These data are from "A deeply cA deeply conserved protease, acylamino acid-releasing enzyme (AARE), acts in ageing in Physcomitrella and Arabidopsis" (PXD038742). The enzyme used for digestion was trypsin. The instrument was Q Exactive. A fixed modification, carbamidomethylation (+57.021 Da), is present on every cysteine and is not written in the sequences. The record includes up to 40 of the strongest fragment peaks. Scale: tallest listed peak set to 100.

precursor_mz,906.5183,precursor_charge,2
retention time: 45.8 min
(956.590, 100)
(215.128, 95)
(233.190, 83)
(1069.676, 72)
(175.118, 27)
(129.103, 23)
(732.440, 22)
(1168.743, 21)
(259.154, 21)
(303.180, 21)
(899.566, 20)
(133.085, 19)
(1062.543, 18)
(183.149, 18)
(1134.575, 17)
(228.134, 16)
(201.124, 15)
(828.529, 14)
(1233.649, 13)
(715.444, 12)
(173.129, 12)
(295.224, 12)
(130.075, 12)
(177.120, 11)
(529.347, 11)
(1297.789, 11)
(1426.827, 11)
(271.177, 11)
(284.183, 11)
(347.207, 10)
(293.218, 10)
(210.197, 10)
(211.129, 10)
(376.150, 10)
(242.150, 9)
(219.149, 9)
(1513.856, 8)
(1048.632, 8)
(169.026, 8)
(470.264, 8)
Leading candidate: GLGASEEVIGALSVLQIR
Posterior probability: 99%
PTMs: none
Elemental formula: C79H138N22O26
Mass error: +3.7 ppm
Matched intensity: 41%
Bond coverage: 12 of 17
Protein: DEAD-box RNA helicase (LOC112290642, A0A2K1JLQ4)
Labelled peaks:
y1: 175.118
y4: 529.347
y6: 715.444
y7: 828.529
y8: 899.566
y9: 956.590
y10: 1069.676
y11: 1168.743
y12: 1297.789
y13: 1426.827
y14: 1513.856
b3: 228.134
y2-NH3: 271.177
int LGA: 242.150